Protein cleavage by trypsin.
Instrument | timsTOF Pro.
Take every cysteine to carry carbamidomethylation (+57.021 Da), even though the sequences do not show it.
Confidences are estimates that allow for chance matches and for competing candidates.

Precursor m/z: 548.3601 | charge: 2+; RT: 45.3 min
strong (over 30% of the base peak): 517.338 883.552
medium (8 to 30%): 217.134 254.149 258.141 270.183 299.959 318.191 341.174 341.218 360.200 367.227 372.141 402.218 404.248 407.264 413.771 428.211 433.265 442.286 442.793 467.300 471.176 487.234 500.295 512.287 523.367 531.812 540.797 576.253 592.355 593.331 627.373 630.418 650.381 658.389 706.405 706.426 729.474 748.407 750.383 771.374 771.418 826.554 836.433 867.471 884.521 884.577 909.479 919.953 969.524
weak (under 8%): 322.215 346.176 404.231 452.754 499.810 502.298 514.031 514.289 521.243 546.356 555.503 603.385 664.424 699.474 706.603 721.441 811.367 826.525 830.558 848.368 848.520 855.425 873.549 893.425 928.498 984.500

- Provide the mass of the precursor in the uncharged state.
  It comes to 1094.706 Da, via (m/z − 1.00728) × 2.

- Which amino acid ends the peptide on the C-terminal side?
  K, lysine.

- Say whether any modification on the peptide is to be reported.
  Nope.

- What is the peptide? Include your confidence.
  VIGPVLLGLSK
Chance of being right: 0.99

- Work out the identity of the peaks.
  y9 (883.552); y5 (517.338); y8++ (413.771); y7 (729.474); y9++ (442.286); y4 (404.248); y6 (630.418); y8 (826.554); b3 (270.183); int GPV (254.149); b4 (367.227)

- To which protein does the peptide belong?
  NADP-dependent malic enzyme (CCNA_03663, A0A0H3CFK2), residues 724 to 734.

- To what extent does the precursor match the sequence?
  m/z calculated: 548.3604. Resulting error: -0.6 ppm.